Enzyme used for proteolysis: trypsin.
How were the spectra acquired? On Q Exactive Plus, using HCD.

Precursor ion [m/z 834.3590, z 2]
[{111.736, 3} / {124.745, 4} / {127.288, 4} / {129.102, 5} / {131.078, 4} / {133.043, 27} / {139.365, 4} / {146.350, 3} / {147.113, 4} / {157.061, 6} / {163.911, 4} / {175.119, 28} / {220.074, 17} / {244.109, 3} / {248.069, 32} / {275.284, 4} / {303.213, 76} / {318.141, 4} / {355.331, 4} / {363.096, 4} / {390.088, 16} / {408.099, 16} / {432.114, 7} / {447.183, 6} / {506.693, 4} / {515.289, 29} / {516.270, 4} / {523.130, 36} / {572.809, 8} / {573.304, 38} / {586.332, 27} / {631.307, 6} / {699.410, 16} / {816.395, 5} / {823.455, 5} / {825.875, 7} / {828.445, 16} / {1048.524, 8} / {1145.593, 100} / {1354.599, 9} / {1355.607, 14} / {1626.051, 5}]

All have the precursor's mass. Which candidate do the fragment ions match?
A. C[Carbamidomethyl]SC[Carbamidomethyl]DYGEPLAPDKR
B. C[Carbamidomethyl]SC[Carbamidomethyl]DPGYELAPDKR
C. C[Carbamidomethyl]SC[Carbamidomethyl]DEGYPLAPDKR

Answer: B
Matched b and y ion counts: 10 for A, 12 for B and 10 for C.

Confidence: 0.99
Marked peaks:
mz,ion
1145.593,y10
303.213,y2
573.304,y10++
523.130,b4
248.069,b2
515.289,y4
175.119,y1
586.332,y5
133.043,a1
220.074,a2
390.088,b3-H2O
699.410,y6
408.099,b3
828.445,y7
1048.524,y9
631.307,int. PGYELA
447.183,int. PGYE
516.270,y9-NH3++
318.141,int. PGY
363.096,int. SC[Carbamidomethyl]D